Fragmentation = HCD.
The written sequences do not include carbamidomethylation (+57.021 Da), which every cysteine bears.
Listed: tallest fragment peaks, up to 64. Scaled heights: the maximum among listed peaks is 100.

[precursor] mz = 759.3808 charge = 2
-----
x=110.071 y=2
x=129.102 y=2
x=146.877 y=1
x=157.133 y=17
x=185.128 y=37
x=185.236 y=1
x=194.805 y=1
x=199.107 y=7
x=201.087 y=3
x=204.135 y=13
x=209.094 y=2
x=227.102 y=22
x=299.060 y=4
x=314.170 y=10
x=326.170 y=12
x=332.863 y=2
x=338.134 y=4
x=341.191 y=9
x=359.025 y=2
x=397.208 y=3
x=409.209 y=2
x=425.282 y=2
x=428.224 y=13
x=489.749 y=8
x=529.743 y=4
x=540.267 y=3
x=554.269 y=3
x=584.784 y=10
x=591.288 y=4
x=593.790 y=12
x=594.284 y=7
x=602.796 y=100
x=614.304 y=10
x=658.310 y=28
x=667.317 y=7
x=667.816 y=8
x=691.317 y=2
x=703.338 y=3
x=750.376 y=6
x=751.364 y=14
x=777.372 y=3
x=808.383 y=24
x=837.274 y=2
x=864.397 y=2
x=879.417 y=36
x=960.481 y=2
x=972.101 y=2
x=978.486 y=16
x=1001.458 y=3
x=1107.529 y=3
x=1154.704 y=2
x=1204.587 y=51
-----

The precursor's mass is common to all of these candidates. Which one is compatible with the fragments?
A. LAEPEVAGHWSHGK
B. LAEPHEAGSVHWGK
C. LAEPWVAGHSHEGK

Which one? A, LAEPEVAGHWSHGK.

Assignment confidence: almost certain
Fragment ions:
ion	m/z
immonium H	110.071
y1-18	129.102
a2	157.133
b2	185.128
int EP-28	199.107
int AE	201.087
y2	204.135
int EP-18	209.094
int EP	227.102
b3	314.170
int PEV	326.170
y3	341.191
int PEVA	397.208
y4	428.224
y9^2+	489.749
b5	540.267
y10^2+	554.269
int PEVAGH	591.288
y11-18^2+	593.790
y11-17^2+	594.284
y11^2+	602.796
y5	614.304
y12-18^2+	658.310
y12^2+	667.317
y12^2+ iso1	667.816
precursor-18^2+	750.376
y6	751.364
y7	808.383
y8	879.417
y9-18	960.481
y9	978.486
y10	1107.529
y11	1204.587